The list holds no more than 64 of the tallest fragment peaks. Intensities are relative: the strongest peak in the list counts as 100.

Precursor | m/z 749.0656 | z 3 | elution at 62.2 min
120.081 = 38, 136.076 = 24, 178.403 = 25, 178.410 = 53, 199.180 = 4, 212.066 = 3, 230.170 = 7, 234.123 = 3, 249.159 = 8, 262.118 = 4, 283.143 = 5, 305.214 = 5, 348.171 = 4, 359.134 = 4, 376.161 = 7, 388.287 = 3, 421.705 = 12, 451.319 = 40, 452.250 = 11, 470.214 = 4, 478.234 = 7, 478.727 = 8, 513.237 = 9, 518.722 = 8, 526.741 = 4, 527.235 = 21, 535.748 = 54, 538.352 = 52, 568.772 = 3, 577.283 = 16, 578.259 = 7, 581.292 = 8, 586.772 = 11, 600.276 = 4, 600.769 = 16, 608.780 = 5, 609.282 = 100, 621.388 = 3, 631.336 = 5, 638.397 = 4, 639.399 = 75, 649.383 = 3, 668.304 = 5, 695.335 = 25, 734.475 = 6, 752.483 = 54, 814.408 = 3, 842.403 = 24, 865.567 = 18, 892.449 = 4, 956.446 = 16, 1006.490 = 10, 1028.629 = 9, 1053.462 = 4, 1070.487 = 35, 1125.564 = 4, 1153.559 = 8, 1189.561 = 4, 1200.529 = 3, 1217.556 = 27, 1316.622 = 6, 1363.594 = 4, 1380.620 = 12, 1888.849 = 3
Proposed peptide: (+304.21)-M(+15.99)ENFNNFYILTSK(+304.21) (very strong, 99%)
Modifications: a TMTpro tag on the N-terminus, oxidation on M1 and a TMTpro tag on K13
Precursor mass error: +0.2 ppm
Bonds covered: 12 of 12
From protein: Serine/threonine-protein kinase 17B (STK17B, O94768)
Protein's organism: Homo sapiens
Peak labels: [(639.399, "y3"), (752.483, "y4"), (538.352, "y2"), (451.319, "y1"), (120.081, "imm F"), (1070.487, "b6"), (1217.556, "b7"), (695.335, "b3"), (842.403, "b4"), (136.076, "imm Y"), (865.567, "y5"), (956.446, "b5"), (1380.620, "b8"), (452.250, "b1"), (1006.490, "b6-64"), (1028.629, "y6"), (1153.559, "b7-64"), (581.292, "b2"), (376.161, "NFN internal"), (734.475, "y4-18"), (1316.622, "b8-64"), (305.214, "intact tag"), (631.336, "b3-64"), (892.449, "b5-64"), (1189.561, "a7"), (1053.462, "b6-17"), (1363.594, "b8-17"), (262.118, "NF internal"), (814.408, "a4"), (234.123, "NF-28 internal"), (1200.529, "b7-17"), (621.388, "y3-18")]

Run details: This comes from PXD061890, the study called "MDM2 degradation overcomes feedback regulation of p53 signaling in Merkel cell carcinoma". Sample source (organism): Homo sapiens. Digestion of the proteins employed trypsin. Tandem mass spectra were obtained on Orbitrap Fusion Lumos by means of HCD fragmentation.